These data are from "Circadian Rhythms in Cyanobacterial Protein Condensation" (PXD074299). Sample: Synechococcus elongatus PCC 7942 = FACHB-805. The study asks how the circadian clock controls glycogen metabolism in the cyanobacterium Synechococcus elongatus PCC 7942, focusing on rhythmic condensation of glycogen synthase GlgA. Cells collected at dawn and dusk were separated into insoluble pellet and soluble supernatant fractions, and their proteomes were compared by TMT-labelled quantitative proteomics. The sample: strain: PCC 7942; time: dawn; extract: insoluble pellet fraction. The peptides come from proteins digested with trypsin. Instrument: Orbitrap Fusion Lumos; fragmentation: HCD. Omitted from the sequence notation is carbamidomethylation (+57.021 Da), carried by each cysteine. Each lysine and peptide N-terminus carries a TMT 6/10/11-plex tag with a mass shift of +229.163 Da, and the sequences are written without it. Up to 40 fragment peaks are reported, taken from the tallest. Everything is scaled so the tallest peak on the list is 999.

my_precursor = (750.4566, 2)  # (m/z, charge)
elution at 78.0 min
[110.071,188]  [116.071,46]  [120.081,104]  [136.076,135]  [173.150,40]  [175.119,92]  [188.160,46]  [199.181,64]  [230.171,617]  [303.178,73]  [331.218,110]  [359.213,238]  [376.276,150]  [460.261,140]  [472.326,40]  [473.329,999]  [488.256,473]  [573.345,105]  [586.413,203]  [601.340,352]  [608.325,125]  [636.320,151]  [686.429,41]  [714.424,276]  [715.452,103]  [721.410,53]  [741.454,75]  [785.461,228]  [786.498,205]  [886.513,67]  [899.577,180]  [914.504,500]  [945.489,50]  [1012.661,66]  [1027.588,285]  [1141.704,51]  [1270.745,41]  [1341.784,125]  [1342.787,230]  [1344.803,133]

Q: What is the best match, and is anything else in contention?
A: EEILAELPK
Conf.: secure

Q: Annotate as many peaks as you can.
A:
376.28 y1
473.33 y2
586.41 y3
715.45 y4
786.50 y5
899.58 y6
1012.66 y7
1141.70 y8
359.21 b1
488.26 b2
601.34 b3
714.42 b4
785.46 b5
914.50 b6
1027.59 b7
331.22 a1
460.26 a2
573.35 a3
686.43 a4
886.51 a6
741.45 p-18^2
230.17 intact tag

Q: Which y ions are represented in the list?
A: y1, y2, y3, y4, y5, y6, y7 and y8.